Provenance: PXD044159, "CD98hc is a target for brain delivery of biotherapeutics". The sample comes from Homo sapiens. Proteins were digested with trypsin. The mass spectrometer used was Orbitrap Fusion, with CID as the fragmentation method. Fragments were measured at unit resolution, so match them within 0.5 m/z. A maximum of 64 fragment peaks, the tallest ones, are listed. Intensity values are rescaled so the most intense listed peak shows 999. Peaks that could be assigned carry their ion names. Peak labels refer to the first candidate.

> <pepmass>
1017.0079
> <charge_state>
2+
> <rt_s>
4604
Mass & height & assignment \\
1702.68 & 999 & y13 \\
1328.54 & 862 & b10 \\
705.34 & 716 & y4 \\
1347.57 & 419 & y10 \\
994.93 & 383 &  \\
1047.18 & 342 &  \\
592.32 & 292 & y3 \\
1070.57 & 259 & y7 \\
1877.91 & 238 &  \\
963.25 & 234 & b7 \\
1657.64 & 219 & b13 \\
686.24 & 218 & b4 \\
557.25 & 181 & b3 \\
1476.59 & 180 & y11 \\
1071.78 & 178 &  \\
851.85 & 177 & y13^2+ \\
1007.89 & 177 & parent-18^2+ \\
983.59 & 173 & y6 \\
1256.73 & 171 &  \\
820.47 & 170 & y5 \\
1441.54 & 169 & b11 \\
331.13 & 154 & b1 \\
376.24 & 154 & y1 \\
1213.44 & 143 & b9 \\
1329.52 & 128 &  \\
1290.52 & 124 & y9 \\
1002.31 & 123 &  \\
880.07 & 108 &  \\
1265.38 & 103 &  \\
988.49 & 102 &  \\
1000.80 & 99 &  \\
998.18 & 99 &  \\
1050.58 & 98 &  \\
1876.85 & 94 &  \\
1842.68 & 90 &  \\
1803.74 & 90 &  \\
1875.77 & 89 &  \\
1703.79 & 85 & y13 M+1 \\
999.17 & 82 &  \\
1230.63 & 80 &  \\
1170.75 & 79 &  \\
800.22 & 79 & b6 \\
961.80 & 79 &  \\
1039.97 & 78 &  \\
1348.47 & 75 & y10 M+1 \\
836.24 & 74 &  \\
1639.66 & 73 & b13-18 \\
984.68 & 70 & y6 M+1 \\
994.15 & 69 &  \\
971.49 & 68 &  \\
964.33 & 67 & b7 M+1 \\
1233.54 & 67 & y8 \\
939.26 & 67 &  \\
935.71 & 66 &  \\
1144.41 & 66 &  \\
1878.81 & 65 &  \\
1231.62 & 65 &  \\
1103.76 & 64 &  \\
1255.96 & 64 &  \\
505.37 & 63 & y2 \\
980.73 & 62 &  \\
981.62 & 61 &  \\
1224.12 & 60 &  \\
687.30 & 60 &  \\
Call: [+229.1629]-TPEEGGYSYDISEK[+229.1629] 0.99
Monoisotopic mass: 2032.0043 Da
Precursor mass error: -1.5 ppm
Matched intensity: 63%
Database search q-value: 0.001
Precursor neutral mass: 2032.001 Da